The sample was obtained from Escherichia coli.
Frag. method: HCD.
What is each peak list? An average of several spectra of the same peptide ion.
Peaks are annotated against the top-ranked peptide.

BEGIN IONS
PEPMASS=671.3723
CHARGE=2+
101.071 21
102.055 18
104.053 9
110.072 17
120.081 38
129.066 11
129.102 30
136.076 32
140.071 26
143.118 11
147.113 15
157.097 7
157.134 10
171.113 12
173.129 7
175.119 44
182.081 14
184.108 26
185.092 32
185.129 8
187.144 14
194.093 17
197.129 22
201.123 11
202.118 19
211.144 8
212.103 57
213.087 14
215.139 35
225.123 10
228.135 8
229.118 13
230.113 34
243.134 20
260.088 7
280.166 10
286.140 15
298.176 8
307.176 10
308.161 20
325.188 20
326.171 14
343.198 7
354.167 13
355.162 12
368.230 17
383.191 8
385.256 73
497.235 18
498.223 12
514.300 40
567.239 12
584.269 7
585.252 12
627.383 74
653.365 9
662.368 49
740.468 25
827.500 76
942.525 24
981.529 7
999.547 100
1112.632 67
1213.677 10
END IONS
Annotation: 175.119 y1, 385.256 y3, 514.300 y4, 627.383 y5, 740.468 y6, 827.500 y7, 942.525 y8, 999.547 y9, 1112.632 y10, 1213.677 y11, 230.113 b2, 343.198 b3, 368.230 y3-NH3, 981.529 y9-H2O, 212.103 b2-H2O, 213.087 b2-NH3, 325.188 b3-H2O, 326.171 b3-NH3, 383.191 b4-NH3, 497.235 b5-H2O, 498.223 b5-NH3, 584.269 b6-H2O, 585.252 b6-NH3, 101.071 a1, 202.118 a2, 662.368 precursor-H2O²⁺, 143.118 IG-CO internal, 171.113 IG internal, 173.129 SI-CO internal, 187.144 TI-CO internal, 197.129 TI-H2O internal, 201.123 SI internal, 211.144 PL internal, 215.139 TI internal, 225.123 LE-H2O internal, 243.134 LE internal, 260.088 GDS internal, 286.140 IGD internal, 102.055 immonium E
Candidate peptides: {"QTIGDSILEPLR": "50%", "QTIGDSIIEPLR": "50%"}